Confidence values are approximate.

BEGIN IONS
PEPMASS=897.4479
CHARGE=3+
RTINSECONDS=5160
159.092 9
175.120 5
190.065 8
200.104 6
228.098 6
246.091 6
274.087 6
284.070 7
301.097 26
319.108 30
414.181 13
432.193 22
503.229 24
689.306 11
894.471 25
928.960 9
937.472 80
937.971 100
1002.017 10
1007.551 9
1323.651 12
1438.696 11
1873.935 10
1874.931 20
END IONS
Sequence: [Carbamidomethyl]-C[Carbamidomethyl]TLAWKPPLQDGGSDITNYIVER 0.40
Measured neutral mass: 2689.322 Da
Annotated peaks: imm. W = 159.092, y1 = 175.120, a1 = 190.065, b2-H2O = 301.097, b2 = 319.108, b3-H2O = 414.181, b3 = 432.193, b4 = 503.229, b5 = 689.306, y7 = 894.471, y17-NH3 2+ = 928.960, y17 2+ = 937.472, y17 2+ isotope = 937.971, y8 = 1007.551, y12 = 1323.651, y13 = 1438.696, y17 = 1873.935, y17 isotope = 1874.931

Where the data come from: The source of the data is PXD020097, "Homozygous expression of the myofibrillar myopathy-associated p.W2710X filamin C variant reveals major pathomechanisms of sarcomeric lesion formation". The sample was obtained from Mus musculus. Peptides were produced with trypsin as the protease. Spectra from Q Exactive.